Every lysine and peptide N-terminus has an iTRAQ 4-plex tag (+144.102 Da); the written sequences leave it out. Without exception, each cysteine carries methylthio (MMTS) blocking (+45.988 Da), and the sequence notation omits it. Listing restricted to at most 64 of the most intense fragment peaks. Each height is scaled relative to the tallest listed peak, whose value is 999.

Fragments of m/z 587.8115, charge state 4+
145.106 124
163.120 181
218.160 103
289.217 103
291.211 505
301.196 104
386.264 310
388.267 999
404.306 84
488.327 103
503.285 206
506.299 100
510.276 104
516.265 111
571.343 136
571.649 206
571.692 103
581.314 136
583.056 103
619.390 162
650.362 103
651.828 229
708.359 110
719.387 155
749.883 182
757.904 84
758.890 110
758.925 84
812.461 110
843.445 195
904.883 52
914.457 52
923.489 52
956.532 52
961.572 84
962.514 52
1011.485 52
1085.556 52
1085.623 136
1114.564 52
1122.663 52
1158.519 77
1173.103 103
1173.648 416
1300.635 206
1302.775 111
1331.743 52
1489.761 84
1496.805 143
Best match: TFKEYETDLTLTDDPK - 90%
Modifications: only the fixed ones
Molecular formula: C97[13C]9H166N21[15N]3O35
Monoisotopic mass: 2347.2160 Da
Precursor error: +0.4 ppm
Backbone bonds with an ion: 7 of 15
Precursor neutral mass: 2347.217 Da
Peak labels:
- a1, 218.160
- y1, 291.211
- y2, 388.267
- y3, 503.285
- y9 2+, 581.314
- b8 2+, 651.828
- b9 2+, 708.359
- b10-H2O 2+, 749.883
- b10 2+, 758.890
- b13-H2O 2+, 914.457
- b13 2+, 923.489

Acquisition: The analysed material came from Arabidopsis thaliana. Recorded for this sample: material: root; fraction: SCX fraction 48. The digesting enzyme was trypsin. Instrument: TripleTOF 5600.